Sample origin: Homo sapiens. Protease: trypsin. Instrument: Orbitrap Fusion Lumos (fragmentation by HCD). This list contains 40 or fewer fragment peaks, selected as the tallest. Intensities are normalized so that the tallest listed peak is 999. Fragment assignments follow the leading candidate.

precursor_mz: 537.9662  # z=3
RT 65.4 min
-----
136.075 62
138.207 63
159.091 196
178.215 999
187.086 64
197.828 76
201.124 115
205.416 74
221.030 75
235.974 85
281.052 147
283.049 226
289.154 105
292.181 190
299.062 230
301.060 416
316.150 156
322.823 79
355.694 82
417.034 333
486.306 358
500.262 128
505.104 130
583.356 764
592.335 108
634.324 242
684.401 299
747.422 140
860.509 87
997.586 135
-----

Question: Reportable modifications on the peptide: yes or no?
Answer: Yes, this peptide carries a diglycine remnant of ubiquitin on K7.

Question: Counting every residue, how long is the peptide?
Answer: Residue count: 13.

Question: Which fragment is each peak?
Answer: 486.306 [y4] | 583.356 [y5 +P] | 292.181 [y5^2+] | 684.401 [y6 +T] | 997.586 [y8 +AK[+114.0429]] | 592.335 [y9^2+ +W] | 201.124 [b2 +LS] | 316.150 [b3 +D] | 500.262 [int. WAK[+114.0429]] | 159.091 [imm. W]

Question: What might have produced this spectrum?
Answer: LSDIWAK[+114.0429]TPPITR [very high]

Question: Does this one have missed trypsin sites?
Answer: No.

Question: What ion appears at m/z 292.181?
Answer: At m/z 292.181: y5^2+, corresponding to the last 5 residues (PPITR), charge 2+.

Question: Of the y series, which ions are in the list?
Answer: y4, y5, y6, y8 and y9.